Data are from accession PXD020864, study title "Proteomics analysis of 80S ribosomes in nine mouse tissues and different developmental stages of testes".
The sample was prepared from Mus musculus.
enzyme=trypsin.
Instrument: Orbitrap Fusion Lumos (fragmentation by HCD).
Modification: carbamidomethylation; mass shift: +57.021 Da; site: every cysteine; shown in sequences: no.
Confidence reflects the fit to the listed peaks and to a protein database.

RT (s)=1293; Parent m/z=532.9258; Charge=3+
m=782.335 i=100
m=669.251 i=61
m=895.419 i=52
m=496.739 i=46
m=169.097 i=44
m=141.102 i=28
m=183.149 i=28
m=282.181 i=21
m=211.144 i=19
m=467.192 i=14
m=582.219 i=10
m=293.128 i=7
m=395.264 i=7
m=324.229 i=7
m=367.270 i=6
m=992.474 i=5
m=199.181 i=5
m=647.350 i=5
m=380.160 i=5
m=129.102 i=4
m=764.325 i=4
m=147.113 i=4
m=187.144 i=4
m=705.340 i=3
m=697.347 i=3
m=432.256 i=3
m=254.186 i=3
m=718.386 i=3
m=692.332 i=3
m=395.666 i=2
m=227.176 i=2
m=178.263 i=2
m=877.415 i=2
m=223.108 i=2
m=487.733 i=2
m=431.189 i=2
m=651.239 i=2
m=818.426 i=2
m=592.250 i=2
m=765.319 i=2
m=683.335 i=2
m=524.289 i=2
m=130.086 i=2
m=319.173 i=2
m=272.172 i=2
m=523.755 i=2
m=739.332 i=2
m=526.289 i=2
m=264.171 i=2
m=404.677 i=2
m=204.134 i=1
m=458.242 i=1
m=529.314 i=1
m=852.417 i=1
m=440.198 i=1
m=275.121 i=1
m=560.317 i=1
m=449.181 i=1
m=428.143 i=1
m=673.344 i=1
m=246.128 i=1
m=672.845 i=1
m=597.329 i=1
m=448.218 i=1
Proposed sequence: HHM(ox)ALDSAASQLSGR (prob. 90%)
Modifications: oxidation on M3
Monoisotopic mass: 1595.7474 Da
Protein: Receptor expression-enhancing protein 6 (Reep6, Q9JM62)
Taxon: Mus musculus
Observed mass: 1595.756 Da
Residues the ladder does not order: M3-S7, S13-R15
Identified fragments: 647.350 is y6, 432.256 is y4, 718.386 is y7, 395.666 is b7-18(2+), 487.733 is y10-17(2+), 431.189 is b8-18(2+), 319.173 is y3, 404.677 is b7(2+), 440.198 is b8(2+), 275.121 is b2, 560.317 is y5